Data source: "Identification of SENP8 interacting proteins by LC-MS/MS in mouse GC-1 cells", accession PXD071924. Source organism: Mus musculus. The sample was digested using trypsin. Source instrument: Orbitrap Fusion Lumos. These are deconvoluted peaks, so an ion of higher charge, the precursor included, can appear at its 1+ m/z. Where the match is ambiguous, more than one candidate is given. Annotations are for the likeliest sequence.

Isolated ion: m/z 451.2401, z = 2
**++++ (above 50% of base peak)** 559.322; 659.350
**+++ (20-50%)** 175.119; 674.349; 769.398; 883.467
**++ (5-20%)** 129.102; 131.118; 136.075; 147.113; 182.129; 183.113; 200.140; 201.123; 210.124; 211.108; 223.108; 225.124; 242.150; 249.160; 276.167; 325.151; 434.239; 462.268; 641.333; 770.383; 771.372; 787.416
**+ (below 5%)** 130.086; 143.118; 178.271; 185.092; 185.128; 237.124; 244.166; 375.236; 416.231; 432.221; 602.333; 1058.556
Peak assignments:
175.119 → y1 +R
276.167 → y2 +T
375.236 → y3 +V
462.268 → y4 +S
559.322 → y5 +P
674.349 → y6 +D
210.124 → b2-H2O
211.108 → b2-NH3
325.151 → b3-H2O
200.140 → a2
Rank 1: QVDPSVTR, probability 99%
Modified residues: none
Formula: C37H64N12O14
Error: -0.9 ppm
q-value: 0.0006
Source protein: Protein MEMO1 (Memo1, Q91VH6)
Organism: Mus musculus
Measured neutral mass: 900.466 Da
Residues the ladder does not order: Q1-V2